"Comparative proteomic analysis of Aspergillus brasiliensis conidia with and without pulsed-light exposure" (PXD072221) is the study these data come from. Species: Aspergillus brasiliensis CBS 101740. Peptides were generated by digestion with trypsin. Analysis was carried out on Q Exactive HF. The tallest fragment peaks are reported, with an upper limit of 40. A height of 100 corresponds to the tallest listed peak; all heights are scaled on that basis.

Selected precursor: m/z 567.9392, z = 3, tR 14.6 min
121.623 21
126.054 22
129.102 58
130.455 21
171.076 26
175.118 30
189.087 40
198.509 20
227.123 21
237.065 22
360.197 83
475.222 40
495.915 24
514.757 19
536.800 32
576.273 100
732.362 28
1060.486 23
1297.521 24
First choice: ESPAEKGGVDGVTN[Deamidated]GGAR 90%
Modifications: deamidation on N14; Mass error: -0.5 ppm; Share of listed intensity explained: 56%; Bonds covered: 7 of 17; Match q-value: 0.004; Source protein: Uncharacterized protein (ASPBRDRAFT_119451, A0A1L9USW0); Position in protein: 790-807; Measured neutral mass: 1700.796 Da
Identified fragments:
121.623 21 unknown
126.054 22 unknown
129.102 58 unknown
130.455 21 unknown
171.076 26 unknown
175.118 30 y1
189.087 40 a2
198.509 20 unknown
227.123 21 unknown
237.065 22 unknown
360.197 83 y4
475.222 40 y5
495.915 24 y16 3+
514.757 19 unknown
536.800 32 unknown
576.273 100 y6
732.362 28 y8
1060.486 23 y12
1297.521 24 unknown